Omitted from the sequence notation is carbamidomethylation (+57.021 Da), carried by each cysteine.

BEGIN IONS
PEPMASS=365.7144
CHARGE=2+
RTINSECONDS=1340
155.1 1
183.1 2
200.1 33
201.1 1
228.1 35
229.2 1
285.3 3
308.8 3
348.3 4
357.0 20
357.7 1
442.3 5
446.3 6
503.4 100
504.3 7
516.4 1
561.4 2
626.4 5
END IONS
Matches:
1. NLGGTLR 0.98
Modified residues: none
Elemental formula: C30H55N11O10
Calculated monoisotopic mass: 729.4133 Da
Backbone bonds with an ion: 3 of 6
Source protein: Uncharacterized protein Rv0876c (Rv0876c, P9WKR5)
Location: 341-347
Species: Mycobacterium tuberculosis
What each peak is:
a2: 200.1
b2: 228.1
b3: 285.3
y6++: 308.8
precursor-H2O++: 357.0
y4: 446.3
y5: 503.4
y5 isotope: 504.3

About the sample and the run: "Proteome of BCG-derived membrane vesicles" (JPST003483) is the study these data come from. The biological material was derived from Mycobacterium tuberculosis variant bovis BCG. Sample conditions: strain: BCG; material: membrane vesicles; extract: SDS-PAGE in-gel tryptic digest. Protease: trypsin. Instrument of acquisition: LTQ Orbitrap Velos Pro. Expect fragment mass errors of up to 0.5 m/z.